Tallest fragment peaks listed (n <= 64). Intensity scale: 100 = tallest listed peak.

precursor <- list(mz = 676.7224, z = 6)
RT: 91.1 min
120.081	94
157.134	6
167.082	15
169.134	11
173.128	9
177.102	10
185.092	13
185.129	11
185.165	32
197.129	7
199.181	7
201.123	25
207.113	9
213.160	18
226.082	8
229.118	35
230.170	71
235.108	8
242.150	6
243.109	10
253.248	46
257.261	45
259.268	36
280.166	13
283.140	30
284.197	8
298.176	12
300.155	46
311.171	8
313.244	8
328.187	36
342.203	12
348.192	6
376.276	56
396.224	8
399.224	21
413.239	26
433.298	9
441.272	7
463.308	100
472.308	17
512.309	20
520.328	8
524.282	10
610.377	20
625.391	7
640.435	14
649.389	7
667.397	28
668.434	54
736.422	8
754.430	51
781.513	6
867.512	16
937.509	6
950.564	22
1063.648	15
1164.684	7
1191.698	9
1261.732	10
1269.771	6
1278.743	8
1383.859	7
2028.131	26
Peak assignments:
463.308: y2
120.081: immonium F
230.170: whole tag
376.276: y1
668.434: internal PVNK[+229.1629]
754.430: y5
300.155: internal DLA
328.187: b3
185.165: a2
283.140: internal PGQ
667.397: y4
413.239: internal LDLA
512.309: b5
610.377: y3
213.160: b2
867.512: y6
280.166: internal PSL-H2O
298.176: internal PSL
342.203: internal LDL
524.282: internal PGQLQ
311.171: internal PVN
396.224: internal PGQL
736.422: y5-H2O
1164.684: y9
649.389: y4-H2O
441.272: b4
625.391: b6
348.192: internal SFL
Leading candidate: VLDLAIPVNK[+229.1629]PGQLQSFLLSGTQNQPSLLSGFSK[+229.1629]
Conf.: probable
PTMs: a TMT 6/10/11-plex tag on K10 and a TMT 6/10/11-plex tag on K34 | Theoretical neutral mass: 4054.2872 Da | Precursor mass error: +0.9 ppm | Bond coverage: 12 of 33 | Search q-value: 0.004 | Observed mass: 4054.291 Da | Stretches of unproven order: V1-L2, P7-Q25, P26-L28

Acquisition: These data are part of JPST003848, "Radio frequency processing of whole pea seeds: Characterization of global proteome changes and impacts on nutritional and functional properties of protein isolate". Organism(s): Lathyrus oleraceus subsp. oleraceus. Conditions of this sample: material: seed protein isolate. Proteins were proteolysed with trypsin. Acquisition was done on Q Exactive.